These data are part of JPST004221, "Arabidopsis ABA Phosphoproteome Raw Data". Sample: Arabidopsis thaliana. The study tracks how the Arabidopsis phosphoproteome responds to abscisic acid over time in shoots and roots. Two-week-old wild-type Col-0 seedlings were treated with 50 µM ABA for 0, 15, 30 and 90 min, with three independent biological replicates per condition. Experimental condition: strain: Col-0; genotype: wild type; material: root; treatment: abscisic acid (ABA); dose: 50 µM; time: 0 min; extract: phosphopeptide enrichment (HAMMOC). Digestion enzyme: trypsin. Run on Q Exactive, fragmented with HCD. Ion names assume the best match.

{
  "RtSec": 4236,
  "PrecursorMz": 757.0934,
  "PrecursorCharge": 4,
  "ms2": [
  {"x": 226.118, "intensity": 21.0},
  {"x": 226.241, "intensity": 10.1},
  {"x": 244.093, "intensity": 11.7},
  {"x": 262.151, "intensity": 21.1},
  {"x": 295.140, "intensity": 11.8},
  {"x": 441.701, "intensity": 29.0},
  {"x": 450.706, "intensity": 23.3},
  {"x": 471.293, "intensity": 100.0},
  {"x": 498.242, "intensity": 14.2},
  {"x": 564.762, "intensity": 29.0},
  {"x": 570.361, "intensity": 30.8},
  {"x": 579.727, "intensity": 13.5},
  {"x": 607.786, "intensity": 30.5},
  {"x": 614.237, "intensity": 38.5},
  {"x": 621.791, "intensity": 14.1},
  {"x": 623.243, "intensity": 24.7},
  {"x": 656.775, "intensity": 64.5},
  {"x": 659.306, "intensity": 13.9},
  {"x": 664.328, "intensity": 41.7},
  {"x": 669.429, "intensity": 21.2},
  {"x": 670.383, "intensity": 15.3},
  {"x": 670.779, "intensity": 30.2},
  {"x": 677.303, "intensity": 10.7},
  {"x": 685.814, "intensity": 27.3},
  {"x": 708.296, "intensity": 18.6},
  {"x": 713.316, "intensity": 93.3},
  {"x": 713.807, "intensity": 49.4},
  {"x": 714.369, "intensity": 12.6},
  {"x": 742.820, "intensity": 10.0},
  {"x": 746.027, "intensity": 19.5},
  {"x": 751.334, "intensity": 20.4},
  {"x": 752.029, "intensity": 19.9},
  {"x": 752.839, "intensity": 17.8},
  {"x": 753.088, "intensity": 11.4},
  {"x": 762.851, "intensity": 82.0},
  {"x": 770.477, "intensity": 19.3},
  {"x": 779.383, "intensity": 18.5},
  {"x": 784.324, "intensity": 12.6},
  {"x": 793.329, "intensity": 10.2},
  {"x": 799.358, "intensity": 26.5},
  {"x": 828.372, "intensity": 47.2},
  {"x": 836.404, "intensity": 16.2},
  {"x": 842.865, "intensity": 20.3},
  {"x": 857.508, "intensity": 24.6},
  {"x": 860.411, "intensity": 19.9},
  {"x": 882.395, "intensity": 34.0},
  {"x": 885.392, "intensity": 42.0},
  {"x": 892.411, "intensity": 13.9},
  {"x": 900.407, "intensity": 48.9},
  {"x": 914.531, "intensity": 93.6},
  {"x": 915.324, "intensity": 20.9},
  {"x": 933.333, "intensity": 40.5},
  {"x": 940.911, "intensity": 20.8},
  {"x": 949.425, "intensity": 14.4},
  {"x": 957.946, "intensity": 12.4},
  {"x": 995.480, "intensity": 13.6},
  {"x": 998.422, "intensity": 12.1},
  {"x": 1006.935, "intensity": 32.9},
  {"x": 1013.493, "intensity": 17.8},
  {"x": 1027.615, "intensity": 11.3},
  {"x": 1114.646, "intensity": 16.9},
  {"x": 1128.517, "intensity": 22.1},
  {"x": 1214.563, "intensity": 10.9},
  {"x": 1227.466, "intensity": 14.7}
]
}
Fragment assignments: 244.093 is DQ internal, 262.151 is y(2), 441.701 is b(9)-H2O^2, 450.706 is b(9)^2, 498.242 is b(10)-H2O^2, 564.762 is b(11)^2, 607.786 is y(11)-H3PO4^2, 656.775 is y(11)^2, 664.328 is y(12)-H3PO4^2, 677.303 is b(13)-NH3^2, 685.814 is b(13)^2, 713.316 is y(12)^2, 742.820 is b(14)-NH3^2, 751.334 is b(14)^2, 752.839 is parent-NH3^4, 753.088 is parent-NH3^4 isotope, 762.851 is y(13)^2, 779.383 is y(14)-H3PO4^2, 799.358 is b(8), 828.372 is y(14)^2, 836.404 is y(15)-H3PO4^2, 860.411 is y(7), 882.395 is b(9)-H2O, 885.392 is y(15)^2, 900.407 is b(9), 940.911 is y(16)-NH3^2, 949.425 is y(16)^2, 957.946 is y(17)-H3PO4^2, 995.480 is b(10)-H2O, 998.422 is y(17)-NH3^2, 1006.935 is y(17)^2, 1013.493 is b(10), 1128.517 is b(11), 1214.563 is y(11)-H3PO4
First choice: ISHSTGSETLDQNMVLGEVS(+79.97)PKDEESR
Confidence in the match: 0.90
PTMs: phosphorylation on S20
Elemental formula: C120H198N35O52PS
Error: +2.0 ppm
Share of listed intensity explained: 55%
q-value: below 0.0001